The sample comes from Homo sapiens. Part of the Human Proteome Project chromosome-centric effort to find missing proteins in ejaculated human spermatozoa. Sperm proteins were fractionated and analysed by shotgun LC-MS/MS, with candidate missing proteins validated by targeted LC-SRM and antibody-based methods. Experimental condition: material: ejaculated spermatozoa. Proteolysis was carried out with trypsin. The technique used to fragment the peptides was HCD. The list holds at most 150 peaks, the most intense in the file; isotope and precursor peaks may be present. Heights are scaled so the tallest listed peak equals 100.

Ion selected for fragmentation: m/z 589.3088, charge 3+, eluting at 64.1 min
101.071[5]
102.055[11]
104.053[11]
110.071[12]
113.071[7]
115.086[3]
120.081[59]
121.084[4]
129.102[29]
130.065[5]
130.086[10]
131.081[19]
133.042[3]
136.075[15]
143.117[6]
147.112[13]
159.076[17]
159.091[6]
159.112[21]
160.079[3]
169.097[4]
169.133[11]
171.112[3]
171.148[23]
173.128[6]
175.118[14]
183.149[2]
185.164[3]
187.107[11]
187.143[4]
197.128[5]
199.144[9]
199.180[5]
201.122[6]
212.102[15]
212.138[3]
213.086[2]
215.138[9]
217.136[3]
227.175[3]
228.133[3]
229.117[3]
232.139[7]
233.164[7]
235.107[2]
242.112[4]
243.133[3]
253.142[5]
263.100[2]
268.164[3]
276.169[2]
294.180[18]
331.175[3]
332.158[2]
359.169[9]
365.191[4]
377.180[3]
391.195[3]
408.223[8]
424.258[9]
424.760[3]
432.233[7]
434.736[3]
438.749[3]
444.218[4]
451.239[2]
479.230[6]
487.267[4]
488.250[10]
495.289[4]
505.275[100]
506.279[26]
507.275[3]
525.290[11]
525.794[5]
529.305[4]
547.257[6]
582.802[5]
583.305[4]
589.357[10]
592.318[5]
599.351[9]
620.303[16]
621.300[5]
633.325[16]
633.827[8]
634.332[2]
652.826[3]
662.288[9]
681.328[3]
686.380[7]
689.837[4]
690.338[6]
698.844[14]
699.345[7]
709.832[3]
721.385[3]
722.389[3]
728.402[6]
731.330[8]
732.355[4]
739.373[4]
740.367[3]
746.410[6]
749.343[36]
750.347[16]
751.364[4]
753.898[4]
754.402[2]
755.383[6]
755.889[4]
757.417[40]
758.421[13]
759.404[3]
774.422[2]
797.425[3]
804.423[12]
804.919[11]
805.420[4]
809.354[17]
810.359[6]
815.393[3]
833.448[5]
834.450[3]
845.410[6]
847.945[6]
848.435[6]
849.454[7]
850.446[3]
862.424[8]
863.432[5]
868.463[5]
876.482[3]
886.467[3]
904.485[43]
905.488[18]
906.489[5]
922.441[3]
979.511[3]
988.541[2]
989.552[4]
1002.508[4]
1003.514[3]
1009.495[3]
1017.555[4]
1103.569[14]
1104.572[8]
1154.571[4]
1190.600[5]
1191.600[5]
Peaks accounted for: y_1 = 147.112 | y_2 = 294.180 | y_3 = 408.223 | y_4 = 505.275 | y_4^2 = 253.142 | y_5 = 620.303 | y_6 = 749.343 | y_7 = 862.424 | y_8 = 1009.495 | y_12^2 = 753.898 | y_13^2 = 804.423 | y_14^2 = 847.945 | b_2 = 159.076 | b_5 = 529.305 | b_7 = 757.417 | b_8 = 904.485 | y_1-H2O = 129.102 | y_1-NH3 = 130.086 | y_2-H2O = 276.169 | y_3-NH3 = 391.195 | y_4-H2O = 487.267 | y_4-NH3 = 488.250 | y_6-H2O = 731.330 | b_3-H2O = 242.112 | b_8-H2O = 886.467 | a_2 = 131.081 | TL-CO internal = 187.143 | TL-H2O internal = 197.128 | LD-CO internal = 201.122 | PN internal = 212.102 | DP internal = 213.086 | TL internal = 215.138 | LD internal = 229.117 | DF-CO internal = 235.107 | IE internal = 243.133 | DF internal = 263.100 | PNF internal = 359.169 | imm E = 102.055 | imm F = 120.081 | imm F isotope = 121.084 | b_2 isotope = 160.079 | y_4 isotope = 506.279 | y_5 isotope = 621.300 | y_6 isotope = 750.347 | y_12^2 isotope = 754.402 | b_7 isotope = 758.421 | y_13^2 isotope = 804.919 | y_13^2 2nd isotope = 805.420 | y_7 isotope = 863.432 | b_8 isotope = 905.488 | b_8 2nd isotope = 906.489
Possible peptides: {"ASTLRLDFIEDPNFK": 0.99}
PTMs: none
Bonds covered: 12 of 14
Source protein: Voltage-dependent calcium channel subunit alpha-2/delta-2 (CACNA2D2, Q9NY47)
Residues: 184-198
Protein's organism: Homo sapiens
Residues whose order the peaks leave open: L4-R5, L6-D7